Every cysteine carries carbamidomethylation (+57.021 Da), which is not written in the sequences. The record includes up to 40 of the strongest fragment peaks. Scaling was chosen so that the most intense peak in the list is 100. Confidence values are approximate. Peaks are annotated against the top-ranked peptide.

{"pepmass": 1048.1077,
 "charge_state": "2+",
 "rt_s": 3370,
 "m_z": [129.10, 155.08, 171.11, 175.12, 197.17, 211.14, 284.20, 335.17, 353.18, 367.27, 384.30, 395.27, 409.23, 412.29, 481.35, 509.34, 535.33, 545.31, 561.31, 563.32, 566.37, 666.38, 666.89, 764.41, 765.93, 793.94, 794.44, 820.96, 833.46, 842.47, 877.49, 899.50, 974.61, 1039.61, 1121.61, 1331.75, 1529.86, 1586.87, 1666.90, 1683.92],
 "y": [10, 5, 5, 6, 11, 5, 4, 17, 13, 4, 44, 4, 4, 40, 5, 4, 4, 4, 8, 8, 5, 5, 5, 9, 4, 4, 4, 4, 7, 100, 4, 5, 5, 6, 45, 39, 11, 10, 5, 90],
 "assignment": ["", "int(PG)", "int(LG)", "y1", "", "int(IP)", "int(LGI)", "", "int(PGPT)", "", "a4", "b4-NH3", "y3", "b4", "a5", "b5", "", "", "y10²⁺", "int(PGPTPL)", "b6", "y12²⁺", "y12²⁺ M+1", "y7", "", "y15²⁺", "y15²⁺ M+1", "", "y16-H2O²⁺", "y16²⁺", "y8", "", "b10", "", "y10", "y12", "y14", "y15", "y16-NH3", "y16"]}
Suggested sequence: KLGIPGPTPLPFLGNALSFR
Match probability: 0.90
Alternative assignments: none in contention
Modifications: none; Formula: C100H159N25O24; Mass error: +0.9 ppm; Order not shown by the fragments: K1-I4, P7-T8, P9-L10, P11-F12, G14-L17, S18-F19

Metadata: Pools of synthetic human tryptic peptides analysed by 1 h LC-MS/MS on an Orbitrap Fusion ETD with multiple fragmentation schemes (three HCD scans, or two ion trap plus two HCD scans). Sample details: run type: standard. Precursors were fragmented using HCD. The peptides are synthetic standards.